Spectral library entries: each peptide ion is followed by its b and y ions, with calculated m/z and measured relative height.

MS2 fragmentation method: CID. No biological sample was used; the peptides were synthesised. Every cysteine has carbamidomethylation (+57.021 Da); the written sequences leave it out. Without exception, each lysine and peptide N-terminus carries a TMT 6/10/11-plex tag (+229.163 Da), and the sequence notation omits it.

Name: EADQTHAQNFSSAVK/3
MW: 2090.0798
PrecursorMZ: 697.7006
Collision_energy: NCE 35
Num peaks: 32
359.2128 3 b1
376.2757 40 y1
430.2499 1 b2
434.2605 5 y6^2
456.2246 27 b6^2
475.3441 46 y2
491.7432 30 b7^2
545.2769 37 b3
546.3813 41 y3
555.7725 54 b8^2
590.8298 6 y9^2
612.7939 78 b9^2
633.4133 48 y4
659.3593 15 y10^2
673.3354 12 b4
686.3282 82 b10^2
709.8831 2 y11^2
720.4453 100 y5
729.8442 14 b11^2
773.9124 23 y12^2
774.3831 30 b5
808.8787 26 b13^2
831.4258 2 y13^2
858.4130 37 b14^2
866.9444 3 y14^2
867.5137 35 y6
911.4420 20 b6
981.5566 29 y7
982.4791 24 b7
1109.6152 17 y8
1110.5377 9 b8
1180.6523 10 y9

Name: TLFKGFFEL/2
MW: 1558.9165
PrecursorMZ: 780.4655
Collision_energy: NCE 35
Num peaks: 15
331.2179 5 b1
444.3019 5 b2
474.8178 13 b4^2
503.3285 8 b5^2
555.2813 1 y4
576.8627 30 b6^2
591.3704 4 b3
650.3969 38 b7^2
714.9182 100 b8^2
948.6282 3 b4
969.5607 7 y6
1005.6497 1 b5
1116.6292 10 y7
1152.7181 2 b6
1229.7131 6 y8

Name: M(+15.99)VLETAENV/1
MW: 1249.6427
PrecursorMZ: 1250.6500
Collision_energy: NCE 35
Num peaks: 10
377.2056 4 b1
476.2740 7 b2
589.3581 18 b3
718.4007 39 b4
775.3832 4 y7
819.4484 32 b5
874.4517 1 y8
890.4855 46 b6
1019.5281 100 b7
1133.5710 79 b8